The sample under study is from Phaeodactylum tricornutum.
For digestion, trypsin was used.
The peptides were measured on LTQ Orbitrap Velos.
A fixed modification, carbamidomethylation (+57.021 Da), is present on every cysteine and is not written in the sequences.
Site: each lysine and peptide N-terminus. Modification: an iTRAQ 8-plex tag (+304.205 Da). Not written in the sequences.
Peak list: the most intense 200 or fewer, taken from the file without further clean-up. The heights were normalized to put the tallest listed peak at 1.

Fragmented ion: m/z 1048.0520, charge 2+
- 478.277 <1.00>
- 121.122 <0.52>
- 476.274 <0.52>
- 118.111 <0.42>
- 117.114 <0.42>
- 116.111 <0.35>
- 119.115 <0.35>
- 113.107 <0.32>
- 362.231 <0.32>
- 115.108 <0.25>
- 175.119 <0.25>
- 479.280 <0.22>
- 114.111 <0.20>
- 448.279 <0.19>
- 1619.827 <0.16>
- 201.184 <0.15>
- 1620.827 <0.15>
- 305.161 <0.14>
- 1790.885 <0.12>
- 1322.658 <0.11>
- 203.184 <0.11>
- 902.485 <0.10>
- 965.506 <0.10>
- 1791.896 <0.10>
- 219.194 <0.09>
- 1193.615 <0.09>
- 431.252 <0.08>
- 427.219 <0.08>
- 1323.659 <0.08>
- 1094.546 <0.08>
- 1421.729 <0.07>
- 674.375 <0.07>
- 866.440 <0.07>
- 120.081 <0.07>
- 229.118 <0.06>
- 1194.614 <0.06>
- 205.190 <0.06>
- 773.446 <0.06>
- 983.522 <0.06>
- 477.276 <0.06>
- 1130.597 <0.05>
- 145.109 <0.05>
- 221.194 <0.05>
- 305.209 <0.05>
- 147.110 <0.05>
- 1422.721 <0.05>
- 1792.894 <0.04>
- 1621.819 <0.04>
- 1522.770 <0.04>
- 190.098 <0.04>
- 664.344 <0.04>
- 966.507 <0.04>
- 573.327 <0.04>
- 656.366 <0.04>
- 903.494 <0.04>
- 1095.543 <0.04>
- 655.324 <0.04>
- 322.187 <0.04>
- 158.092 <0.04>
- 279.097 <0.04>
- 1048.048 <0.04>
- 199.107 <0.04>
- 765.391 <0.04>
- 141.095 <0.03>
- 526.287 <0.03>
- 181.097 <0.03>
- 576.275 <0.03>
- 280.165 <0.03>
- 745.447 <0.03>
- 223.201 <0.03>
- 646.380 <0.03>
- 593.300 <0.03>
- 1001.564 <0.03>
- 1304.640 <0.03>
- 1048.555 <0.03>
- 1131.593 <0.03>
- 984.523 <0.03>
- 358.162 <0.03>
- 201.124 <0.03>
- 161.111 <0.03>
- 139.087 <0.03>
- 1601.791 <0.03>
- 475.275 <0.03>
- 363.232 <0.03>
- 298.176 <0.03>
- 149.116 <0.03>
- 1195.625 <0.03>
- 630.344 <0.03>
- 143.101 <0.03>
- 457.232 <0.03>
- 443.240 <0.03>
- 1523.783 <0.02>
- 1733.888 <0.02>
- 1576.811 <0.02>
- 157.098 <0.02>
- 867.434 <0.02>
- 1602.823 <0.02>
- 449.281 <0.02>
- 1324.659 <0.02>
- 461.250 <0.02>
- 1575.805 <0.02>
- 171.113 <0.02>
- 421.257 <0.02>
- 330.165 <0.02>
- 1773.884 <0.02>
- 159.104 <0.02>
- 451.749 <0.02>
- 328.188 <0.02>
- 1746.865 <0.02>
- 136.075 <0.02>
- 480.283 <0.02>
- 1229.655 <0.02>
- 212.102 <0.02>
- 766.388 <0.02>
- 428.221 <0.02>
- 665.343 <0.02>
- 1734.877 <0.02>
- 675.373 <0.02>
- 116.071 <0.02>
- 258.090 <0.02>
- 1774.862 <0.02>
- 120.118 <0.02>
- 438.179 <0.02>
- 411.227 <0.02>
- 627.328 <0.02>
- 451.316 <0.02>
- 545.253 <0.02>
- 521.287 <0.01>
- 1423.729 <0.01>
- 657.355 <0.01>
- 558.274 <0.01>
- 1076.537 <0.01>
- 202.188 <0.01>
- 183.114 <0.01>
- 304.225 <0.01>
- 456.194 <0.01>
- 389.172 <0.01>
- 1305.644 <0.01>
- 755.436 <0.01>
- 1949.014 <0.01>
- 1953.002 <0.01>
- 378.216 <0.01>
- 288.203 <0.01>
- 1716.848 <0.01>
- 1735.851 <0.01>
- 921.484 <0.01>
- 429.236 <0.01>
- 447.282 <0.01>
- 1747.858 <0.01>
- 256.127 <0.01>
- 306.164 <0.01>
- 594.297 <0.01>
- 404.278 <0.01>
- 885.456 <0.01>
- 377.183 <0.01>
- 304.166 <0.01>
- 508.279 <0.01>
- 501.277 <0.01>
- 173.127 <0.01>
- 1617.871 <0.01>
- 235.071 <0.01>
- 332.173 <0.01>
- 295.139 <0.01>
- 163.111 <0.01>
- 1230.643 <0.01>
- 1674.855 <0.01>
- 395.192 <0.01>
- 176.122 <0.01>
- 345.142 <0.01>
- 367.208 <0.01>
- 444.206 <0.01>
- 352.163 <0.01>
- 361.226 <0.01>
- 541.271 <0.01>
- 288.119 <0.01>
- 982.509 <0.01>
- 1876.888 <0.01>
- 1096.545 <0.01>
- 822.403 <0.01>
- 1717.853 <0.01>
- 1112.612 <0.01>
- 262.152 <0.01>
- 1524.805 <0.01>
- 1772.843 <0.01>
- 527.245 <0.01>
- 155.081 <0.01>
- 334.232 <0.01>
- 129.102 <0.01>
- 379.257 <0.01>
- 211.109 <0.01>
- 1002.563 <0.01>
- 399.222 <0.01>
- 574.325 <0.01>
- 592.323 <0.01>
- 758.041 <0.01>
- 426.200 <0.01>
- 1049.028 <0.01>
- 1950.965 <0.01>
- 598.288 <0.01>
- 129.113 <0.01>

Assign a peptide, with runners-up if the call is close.
GNPTVEVEVTTADGVFR (prob. 99%)

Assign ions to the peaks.
reporter 113.107; reporter 114.111; reporter 115.108; reporter 116.111; reporter 117.114; reporter 118.111; reporter 119.115; reporter 120.118; reporter 121.122; internal-GV-CO 129.102; immonium R 129.113; internal-GV 157.098; y1-NH3 158.092; internal-PT-CO 171.113; internal-TV-CO 173.127; y1 175.119; y1 13C 176.122; internal-PT-H2O 181.097; internal-TV-H2O 183.114; internal-PT 199.107; internal-TV 201.124; internal-VE-H2O 211.109; internal-NP 212.102; internal-VE 229.118; internal-PTV-H2O 280.165; internal-TAD 288.119; internal-PTV 298.176; internal-GVF 304.166; y2-NH3 305.161; y2-NH3 13C 306.164; y2 322.187; internal-VEV 328.188; internal-TVE 330.165; internal-TADG 345.142; internal-EVE 358.162; b1 362.231; b1 13C 363.232; y3 421.257; internal-PTVE 427.219; internal-PTVE 13C 428.221; internal-TVEV 429.236; a2 448.279; a2 13C 449.281; internal-VEVE 457.232; y4-NH3 461.250; b2 476.274; b2 13C 477.276; y4 478.277; y4 13C 479.280; y4 13C2 480.283; internal-PTVEV 526.287; b3 573.327; b3 13C 574.325; y5-NH3 576.275; y5 593.300; a4 646.380; b4-H2O 656.366; b4-NH3 657.355; y6 664.344; y6 13C 665.343; b4 674.375; b4 13C 675.373; a5 745.447; b5-H2O 755.436; y7 765.391; y7 13C 766.388; b5 773.446; y8 866.440; b6-NH3 885.456; b6 902.485; b6 13C 903.494; y9 965.506; y9 13C 966.507; b7 1001.564; b7 13C 1002.563; parent 2+ 1048.048; parent 2+ 13C 1048.555; y10-H2O 1076.537; y10 1094.546; y10 13C 1095.543; y10 13C2 1096.545; b8 1130.597; b8 13C 1131.593; y11 1193.615; y11 13C 1194.614; y11 13C2 1195.625; b9 1229.655; y12-H2O 1304.640; y12-H2O 13C 1305.644; y12 1322.658; y12 13C 1323.659; y12 13C2 1324.659; y13 1421.729; y13 13C 1422.721; y13 13C2 1423.729; y14 1522.770; y14 13C 1523.783; y15-H2O 1601.791; y15-NH3 1602.823; y15 1619.827; y15 13C 1620.827; y15 13C2 1621.819; b14 1674.855; y16-NH3 1716.848; y16-NH3 13C 1717.853; y16 1733.888; y16 13C 1734.877; b15 1773.884

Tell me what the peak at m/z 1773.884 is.
m/z: 1773.884 | Ion: b15 | Description: the first 15 residues (GNPTVEVEVTTADGV), charge 1+